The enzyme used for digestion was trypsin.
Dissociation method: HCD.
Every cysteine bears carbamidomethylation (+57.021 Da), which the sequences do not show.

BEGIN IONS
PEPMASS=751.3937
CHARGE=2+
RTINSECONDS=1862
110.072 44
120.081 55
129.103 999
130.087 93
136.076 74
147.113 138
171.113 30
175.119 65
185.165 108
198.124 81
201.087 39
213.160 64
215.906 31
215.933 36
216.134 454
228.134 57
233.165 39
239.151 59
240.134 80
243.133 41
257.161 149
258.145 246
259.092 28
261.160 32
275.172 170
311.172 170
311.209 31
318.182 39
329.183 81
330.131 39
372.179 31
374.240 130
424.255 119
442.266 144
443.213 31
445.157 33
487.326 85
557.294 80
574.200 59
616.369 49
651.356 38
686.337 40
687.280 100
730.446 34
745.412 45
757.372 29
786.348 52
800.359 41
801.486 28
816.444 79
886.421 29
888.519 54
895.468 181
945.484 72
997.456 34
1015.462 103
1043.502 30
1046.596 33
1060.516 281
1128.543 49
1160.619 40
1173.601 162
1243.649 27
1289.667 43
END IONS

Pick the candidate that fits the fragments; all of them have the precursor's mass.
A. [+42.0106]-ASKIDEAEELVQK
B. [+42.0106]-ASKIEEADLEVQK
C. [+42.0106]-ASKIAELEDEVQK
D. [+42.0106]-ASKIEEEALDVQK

A = [+42.0106]-ASKIDEAEELVQK. Matching the b and y ions to the spectrum gives 20 for A, 12 for B, 10 for C and 10 for D.

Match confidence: 0.99
Fragment ions:
129.103  y1-H2O
130.087  y1-NH3
147.113  y1
185.165  int. LV-CO
198.124  int. SK-H2O
201.087  b2
213.160  int. LV
216.134  int. SK
228.134  int. VQ
243.133  int. EL
257.161  y2-H2O
258.145  y2-NH3
259.092  int. EE
275.172  y2
311.172  b3-H2O
329.183  b3
330.131  int. EAE
372.179  int. EEL
374.240  y3
424.255  b4-H2O
442.266  b4
443.213  int. AEEL
445.157  int. DEAE
487.326  y4
557.294  b5
616.369  y5
651.356  y11^2+
686.337  b6
745.412  y6
757.372  b7
816.444  y7
886.421  b8
945.484  y8
997.456  b9-H2O
1015.462  b9
1060.516  y9
1128.543  b10
1173.601  y10